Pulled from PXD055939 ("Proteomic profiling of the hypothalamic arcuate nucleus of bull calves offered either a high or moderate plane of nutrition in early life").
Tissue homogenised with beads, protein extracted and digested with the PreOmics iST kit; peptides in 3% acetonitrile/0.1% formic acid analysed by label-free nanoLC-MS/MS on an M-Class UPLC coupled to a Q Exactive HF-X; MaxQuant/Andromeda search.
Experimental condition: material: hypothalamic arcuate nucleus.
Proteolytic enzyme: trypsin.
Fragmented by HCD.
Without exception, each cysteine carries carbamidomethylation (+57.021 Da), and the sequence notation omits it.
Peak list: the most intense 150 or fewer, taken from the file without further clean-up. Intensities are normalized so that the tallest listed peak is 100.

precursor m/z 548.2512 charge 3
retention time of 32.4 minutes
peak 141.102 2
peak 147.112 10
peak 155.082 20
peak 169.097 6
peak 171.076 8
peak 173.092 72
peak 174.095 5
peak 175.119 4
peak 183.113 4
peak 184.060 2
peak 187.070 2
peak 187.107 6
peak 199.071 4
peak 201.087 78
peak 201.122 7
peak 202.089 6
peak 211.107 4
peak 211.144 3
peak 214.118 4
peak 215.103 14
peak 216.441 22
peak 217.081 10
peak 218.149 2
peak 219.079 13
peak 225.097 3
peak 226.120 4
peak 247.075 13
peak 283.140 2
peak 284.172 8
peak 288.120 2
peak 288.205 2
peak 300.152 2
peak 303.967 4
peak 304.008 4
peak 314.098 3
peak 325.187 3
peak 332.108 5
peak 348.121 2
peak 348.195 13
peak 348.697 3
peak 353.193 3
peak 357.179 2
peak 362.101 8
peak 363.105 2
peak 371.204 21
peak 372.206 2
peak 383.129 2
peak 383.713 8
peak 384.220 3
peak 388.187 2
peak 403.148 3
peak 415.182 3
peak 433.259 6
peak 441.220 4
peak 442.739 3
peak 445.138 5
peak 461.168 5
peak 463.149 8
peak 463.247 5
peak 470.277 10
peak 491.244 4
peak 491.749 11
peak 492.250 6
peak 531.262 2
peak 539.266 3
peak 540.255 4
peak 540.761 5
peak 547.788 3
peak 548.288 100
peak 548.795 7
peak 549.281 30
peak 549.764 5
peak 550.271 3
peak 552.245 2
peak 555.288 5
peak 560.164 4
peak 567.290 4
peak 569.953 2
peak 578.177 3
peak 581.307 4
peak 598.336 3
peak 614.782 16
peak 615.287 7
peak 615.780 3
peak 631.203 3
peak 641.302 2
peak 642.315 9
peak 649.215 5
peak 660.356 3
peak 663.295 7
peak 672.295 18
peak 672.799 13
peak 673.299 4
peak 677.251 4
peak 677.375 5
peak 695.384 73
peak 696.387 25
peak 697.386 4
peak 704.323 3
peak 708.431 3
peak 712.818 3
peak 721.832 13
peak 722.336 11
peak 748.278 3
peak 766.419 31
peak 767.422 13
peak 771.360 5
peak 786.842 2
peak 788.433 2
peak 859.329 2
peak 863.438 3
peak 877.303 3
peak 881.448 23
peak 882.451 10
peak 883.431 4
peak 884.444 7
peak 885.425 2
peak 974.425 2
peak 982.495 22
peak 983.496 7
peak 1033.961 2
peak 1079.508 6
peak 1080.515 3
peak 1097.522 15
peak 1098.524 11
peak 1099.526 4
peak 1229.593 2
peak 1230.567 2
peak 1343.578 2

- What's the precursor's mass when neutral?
  Neutral mass: 1641.732 Da; formula: (m/z − 1.00728) × 3.

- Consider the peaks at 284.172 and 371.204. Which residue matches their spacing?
  The step is 87.032; serine (S) has residue mass 87.032 and matches it.

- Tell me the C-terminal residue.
  K (lysine).

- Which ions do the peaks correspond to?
  - 201.087: b2
- 695.384: y6
- 173.092: a2
- 766.419: y7
- 549.281: int. PQVSH
- 696.387: y6 iso1
- 881.448: y8
- 982.495: y9
- 371.204: y3
- 672.295: y12++
- 614.782: y11++
- 1097.522: y10
- 215.103: int. VD
- 219.079: int. DM-CO
- 348.195: y6++
- 672.799: y12++ iso1
- 721.832: y13++
- 767.422: y7 iso1
- 247.075: int. DM
- 491.749: y9++
- 722.336: y13++ iso1
- 1098.524: y10 iso1
- 882.451: y8 iso1
- 147.112: y1
- 217.081: int. DT
- 470.277: y4
- 383.713: y7++
- 362.101: int. DMD
- 284.172: y2
- 463.149: int. DMDT
- 983.496: y9 iso1
- 663.295: y12-H2O++
- 615.287: y11++ iso1
- 187.107: int. VS
- 492.250: y9++ iso1
- 202.089: b2 iso1
- 169.097: int. AP
- 1079.508: y10-H2O
- 461.168: int. VDMD
- 332.108: int. DTD
- 174.095: a2 iso1
- 540.761: y10-NH3++
- 677.375: y6-H2O
- 697.386: y6 iso2
- 1099.526: y10 iso2
- 540.255: y10-H2O++
- 581.307: y5-NH3
- 441.220: y8++
- 226.120: int. PQ
- 199.071: int. DT-H2O
- 673.299: y12++ iso2
- 415.182: b4
- 314.098: int. DTD-H2O
- 403.148: int. DTDA
- 225.097: int. SH
- 1080.515: y10-H2O iso1
- 598.336: y5
- 348.697: y6++ iso1
- 325.187: int. PQV
- 353.193: y3-H2O
- 863.438: y8-H2O
- 712.818: y13-H2O++
- 300.152: b3
- 288.120: int. TDA
- 348.121: int. MDT
- 372.206: y3 iso1
- 859.329: b8-H2O
- 363.105: int. DMD iso1
- 1343.578: y12
- 141.102: int. AP-CO
- 187.070: int. DA

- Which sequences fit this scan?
  AEVDMDTDAPQVSHK [near certain, 99%]

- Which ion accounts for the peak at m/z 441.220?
  m/z 441.220, ion y8++, the last 8 residues (DAPQVSHK), charge 2+.

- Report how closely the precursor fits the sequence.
  The mass error is +0.8 ppm, as the calculated m/z is 548.2508.

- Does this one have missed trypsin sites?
  No missed sites.

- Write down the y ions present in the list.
  y1, y2, y3, y4, y5, y6, y7, y8, y9, y10, y11, y12 and y13.